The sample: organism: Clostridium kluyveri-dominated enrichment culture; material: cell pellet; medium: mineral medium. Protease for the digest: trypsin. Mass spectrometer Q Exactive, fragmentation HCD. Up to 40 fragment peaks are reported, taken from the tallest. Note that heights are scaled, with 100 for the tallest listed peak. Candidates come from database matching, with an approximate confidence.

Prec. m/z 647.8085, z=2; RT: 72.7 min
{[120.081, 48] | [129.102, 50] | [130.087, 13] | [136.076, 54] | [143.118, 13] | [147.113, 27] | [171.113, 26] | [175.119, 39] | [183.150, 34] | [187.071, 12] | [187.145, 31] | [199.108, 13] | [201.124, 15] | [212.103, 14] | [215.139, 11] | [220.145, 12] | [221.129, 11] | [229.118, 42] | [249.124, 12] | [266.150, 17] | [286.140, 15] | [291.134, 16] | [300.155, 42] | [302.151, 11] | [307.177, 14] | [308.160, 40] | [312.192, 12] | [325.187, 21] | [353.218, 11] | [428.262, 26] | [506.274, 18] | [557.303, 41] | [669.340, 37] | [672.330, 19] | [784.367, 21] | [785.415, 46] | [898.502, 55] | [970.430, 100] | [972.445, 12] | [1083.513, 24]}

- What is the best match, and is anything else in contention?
  NPLGEDYSIMR
Certainty: very strong, 99%

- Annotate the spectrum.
  136.08 imm Y, 175.12 y1, 212.10 b2, 300.16 int(LGE), 307.18 b3-H2O, 308.16 b3-NH3, 325.19 b3, 506.27 y4, 669.34 y5, 784.37 y6, 970.43 y8, 1083.51 y9